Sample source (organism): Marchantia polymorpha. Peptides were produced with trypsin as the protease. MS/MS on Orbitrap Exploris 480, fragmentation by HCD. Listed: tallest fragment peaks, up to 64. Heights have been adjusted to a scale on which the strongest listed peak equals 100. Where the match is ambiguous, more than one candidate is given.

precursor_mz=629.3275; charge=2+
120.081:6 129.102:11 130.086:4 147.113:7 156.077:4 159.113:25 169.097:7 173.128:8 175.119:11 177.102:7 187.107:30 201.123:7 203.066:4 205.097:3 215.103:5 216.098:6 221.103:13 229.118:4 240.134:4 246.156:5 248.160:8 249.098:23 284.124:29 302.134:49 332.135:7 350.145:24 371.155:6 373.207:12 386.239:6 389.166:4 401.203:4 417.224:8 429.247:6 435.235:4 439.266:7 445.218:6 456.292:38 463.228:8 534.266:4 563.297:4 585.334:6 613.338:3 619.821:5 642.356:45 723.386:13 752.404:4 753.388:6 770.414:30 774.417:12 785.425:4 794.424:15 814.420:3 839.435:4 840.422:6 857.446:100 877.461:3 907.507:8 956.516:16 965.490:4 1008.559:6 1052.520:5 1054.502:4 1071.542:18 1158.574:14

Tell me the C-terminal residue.
Arginine, written R.

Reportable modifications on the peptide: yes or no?
Modifications to report: none.

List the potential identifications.
VSDVSQGEPLAR, probability 0.90

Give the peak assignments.
159.113 [a2] | 169.097 [b2-H2O] | 175.119 [y1] | 187.107 [b2] | 203.066 [SD internal] | 215.103 [DV internal] | 216.098 [SQ internal] | 246.156 [y2] | 284.124 [b3-H2O] | 302.134 [b3] | 373.207 [a4] | 389.166 [SDVS internal] | 401.203 [b4] | 439.266 [y4-NH3] | 456.292 [y4] | 585.334 [y5] | 642.356 [y6] | 752.404 [y7-H2O] | 753.388 [y7-NH3] | 770.414 [y7] | 839.435 [y8-H2O] | 840.422 [y8-NH3] | 857.446 [y8] | 956.516 [y9] | 1071.542 [y10] | 1158.574 [y11]

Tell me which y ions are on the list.
y1, y2, y4, y5, y6, y7, y8, y9, y10 and y11.

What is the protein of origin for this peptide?
Eukaryotic translation initiation factor 2A (Mp_4g10950, A0AAF6B8M8), residues 199 to 210.

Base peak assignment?
The ion y8 gives the peak at m/z 857.446; it corresponds to the last 8 residues (SQGEPLAR), charge 1+.